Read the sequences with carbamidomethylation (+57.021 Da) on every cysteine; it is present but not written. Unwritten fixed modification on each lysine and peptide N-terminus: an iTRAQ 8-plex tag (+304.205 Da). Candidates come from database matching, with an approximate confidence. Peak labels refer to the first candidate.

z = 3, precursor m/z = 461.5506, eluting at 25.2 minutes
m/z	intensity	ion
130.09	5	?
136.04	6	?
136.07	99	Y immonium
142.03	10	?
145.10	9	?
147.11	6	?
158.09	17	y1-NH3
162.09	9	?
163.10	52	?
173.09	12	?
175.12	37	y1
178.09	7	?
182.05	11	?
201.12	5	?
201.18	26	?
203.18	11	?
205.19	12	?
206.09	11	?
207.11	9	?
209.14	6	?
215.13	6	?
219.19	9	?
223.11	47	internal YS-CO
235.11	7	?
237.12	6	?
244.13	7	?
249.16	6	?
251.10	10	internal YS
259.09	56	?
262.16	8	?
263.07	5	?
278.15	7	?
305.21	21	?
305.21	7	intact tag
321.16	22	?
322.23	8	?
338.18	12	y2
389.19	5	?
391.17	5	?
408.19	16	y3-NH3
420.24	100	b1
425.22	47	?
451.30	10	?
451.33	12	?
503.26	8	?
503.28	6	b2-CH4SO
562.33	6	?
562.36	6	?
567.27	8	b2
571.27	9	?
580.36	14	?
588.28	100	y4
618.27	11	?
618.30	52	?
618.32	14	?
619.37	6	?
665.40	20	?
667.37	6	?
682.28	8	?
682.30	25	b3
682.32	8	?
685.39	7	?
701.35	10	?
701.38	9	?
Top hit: DM(ox)DLYSYR (prob. 99%)
Chemical formula: C53[13C]7H91N14[15N]O20S | Calculated monoisotopic mass: 1381.6491 Da | Precursor error: -13.8 ppm | Matched intensity: 43% | Protein match: methylmalonate-semialdehyde dehydrogenase (CoA acylating) (ALDH6A1, A0ABI8AAA9) | Position in protein: 201-208 | Protein's organism: Felis catus | Measured neutral mass: 1381.630 Da

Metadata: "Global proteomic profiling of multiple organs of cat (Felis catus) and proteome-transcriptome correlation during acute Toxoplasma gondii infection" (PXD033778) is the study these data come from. This sample is of Felis catus origin. The sample was digested using trypsin. Instrument for these spectra: TripleTOF 5600.